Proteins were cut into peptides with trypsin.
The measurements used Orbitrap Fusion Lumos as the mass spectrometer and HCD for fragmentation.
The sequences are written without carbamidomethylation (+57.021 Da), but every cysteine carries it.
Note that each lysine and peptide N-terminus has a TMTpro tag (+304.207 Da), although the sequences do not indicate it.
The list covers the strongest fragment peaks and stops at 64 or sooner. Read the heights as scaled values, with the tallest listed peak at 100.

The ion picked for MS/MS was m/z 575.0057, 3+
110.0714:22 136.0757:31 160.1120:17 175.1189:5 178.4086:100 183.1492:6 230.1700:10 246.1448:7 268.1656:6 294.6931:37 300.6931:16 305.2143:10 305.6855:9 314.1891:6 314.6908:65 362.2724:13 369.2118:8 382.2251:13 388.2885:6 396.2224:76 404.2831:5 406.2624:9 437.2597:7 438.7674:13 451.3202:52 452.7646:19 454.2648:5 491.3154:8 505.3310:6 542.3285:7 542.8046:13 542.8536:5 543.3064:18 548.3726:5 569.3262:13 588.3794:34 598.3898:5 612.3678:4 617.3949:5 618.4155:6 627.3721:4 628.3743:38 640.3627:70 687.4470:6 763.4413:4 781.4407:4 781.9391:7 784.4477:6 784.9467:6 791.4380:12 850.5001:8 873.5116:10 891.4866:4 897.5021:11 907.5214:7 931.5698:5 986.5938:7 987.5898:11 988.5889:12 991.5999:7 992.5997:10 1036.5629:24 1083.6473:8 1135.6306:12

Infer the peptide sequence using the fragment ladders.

The precursor's neutral mass is 1721.995 Da, given m/z 575.0057 and charge 3+.

y ladder, starting at 19.018 for water plus a proton, read from the C-terminus:
y1 451.3202: +432.3024 = K(+304.21)
y2 588.3794: +137.0592 = H
y3 687.4470: +99.0676 = V
y(n) 873.5116: +186.0646 = a gap, perhaps W, or A + D, or E + G
y(n) 986.5938: +113.0822 = L/I
y(n) 1083.6473: +97.0535 = P
Last y ion to MH+: 639.36 = a gap (residues unknown)

b series, read from the N-terminus, starting from a proton (1.007):
b1 406.2624: +405.2551 = T with the terminal +304.21
b2 569.3262: +163.0638 = Y
b3 640.3627: +71.0365 = A
b5 850.5001: +210.1374 = a gap, perhaps L/I + P
b6 907.5214: +57.0213 = G
b7 1036.5629: +129.0415 = E
b8 1135.6306: +99.0677 = V
Mass difference, last b ion to MH+ minus H2O: 569.36 = a gap, perhaps H + K(+304.21)

Matched peptide: TYAPIGEVHK. Calculated mass: 1721.996 Da. Note that the steps do not separate L from I.

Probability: 0.99
Interpreted peaks:
| m/z | ion |
|---|---|
| 640.36 | b3 |
| 451.32 | y1 |
| 294.69 | y2 2+ |
| 588.38 | y2 |
| 136.08 | Imm-Y |
| 1036.56 | b7 |
| 110.07 | Imm-H |
| 569.33 | b2 |
| 1135.63 | b8 |
| 305.21 | cleaved tag |
| 873.51 | y5 |
| 406.26 | b1 |
| 850.50 | b5 |
| 1083.65 | y7 |
| 907.52 | b6 |
| 437.26 | y5 2+ |
| 542.33 | y7 2+ |
| 986.59 | y6 |
| 687.45 | y3 |
| 268.17 | int. PIG |
| 612.37 | a3 |